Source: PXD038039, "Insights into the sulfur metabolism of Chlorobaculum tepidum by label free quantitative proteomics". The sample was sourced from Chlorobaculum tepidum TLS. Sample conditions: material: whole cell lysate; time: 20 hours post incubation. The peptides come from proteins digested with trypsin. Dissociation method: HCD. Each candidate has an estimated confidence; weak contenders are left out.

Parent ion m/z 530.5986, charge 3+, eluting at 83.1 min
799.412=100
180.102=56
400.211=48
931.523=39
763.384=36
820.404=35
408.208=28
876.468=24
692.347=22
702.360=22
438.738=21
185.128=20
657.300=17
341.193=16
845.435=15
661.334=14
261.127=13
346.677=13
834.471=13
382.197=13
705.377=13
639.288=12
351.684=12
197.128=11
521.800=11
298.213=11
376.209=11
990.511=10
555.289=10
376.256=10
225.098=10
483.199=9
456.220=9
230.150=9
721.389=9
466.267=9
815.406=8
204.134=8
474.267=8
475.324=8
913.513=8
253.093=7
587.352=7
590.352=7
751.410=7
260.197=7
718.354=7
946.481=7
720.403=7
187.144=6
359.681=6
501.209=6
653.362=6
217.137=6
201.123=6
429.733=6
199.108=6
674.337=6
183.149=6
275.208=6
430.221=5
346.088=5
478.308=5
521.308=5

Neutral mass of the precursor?
Computed: 1588.774 Da. Method: (m/z − 1.00728) × 3.

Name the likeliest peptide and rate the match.
N(deam)HFTVGIDDDVTKK (prob. 98%)

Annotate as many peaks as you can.
y7 = 820.404, b6 = 657.300, y6 = 705.377, b6-H2O = 639.288, y9 = 990.511, y3 = 376.256, a2 = 225.098, b4-H2O = 483.199, y4 = 475.324, b2 = 253.093, y5 = 590.352, b4 = 501.209, y2 = 275.208

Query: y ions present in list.
y2, y3, y4, y5, y6, y7 and y9.

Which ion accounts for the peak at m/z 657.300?
The signal at m/z 657.300 is annotated b6: the first 6 residues (NHFTVG), charge 1+.

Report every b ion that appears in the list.
b2, b4 and b6.